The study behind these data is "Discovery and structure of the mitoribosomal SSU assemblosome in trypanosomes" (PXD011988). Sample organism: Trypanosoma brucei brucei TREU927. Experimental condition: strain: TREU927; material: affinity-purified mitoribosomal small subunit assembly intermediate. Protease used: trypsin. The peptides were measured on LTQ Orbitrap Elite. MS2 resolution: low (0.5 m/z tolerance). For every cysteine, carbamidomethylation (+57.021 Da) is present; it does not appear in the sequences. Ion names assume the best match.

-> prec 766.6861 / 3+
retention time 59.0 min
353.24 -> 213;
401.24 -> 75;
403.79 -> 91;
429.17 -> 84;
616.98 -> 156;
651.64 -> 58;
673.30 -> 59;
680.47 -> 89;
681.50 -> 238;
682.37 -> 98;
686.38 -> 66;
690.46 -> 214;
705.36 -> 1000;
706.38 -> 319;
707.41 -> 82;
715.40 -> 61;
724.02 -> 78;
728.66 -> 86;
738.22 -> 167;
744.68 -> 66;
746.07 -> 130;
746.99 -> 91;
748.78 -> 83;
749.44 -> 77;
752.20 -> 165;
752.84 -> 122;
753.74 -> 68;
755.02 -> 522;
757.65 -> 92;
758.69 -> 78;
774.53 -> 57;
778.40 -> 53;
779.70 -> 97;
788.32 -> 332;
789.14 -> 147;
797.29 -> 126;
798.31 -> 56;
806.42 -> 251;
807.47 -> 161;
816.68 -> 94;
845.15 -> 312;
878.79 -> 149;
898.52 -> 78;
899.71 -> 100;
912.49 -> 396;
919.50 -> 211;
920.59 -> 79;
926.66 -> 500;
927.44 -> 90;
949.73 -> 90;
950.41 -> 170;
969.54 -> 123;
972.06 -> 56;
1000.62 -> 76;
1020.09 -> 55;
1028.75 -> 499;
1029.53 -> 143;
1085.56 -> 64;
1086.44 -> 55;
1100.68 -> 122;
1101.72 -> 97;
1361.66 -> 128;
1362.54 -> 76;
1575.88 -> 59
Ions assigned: 705.36 (y6), 353.24 (y6^2), 806.42 (y7), 403.79 (y7^2), 919.50 (y8), 724.02 (y12^2), 752.20 (y13^2), 845.15 (y15^2), 926.66 (y16^2), 1028.75 (y18^2), 690.46 (b12^2), 797.29 (b14^2), 429.17 (b4-H2O), 778.40 (b7-NH3), 616.98 (b11-H2O^2), 681.50 (b12-H2O^2), 972.06 (b18-H2O^2), 788.32 (y14^2 or b14-H2O^2), 706.38 (y6 iso1), 807.47 (y7 iso1), 920.59 (y8 iso1)
ID: EIGFYNAGDNFELTPQAAYR + a sodium ion in place of a proton (+21.982 Da) (site open) 40%
Measured neutral mass: 2297.036 Da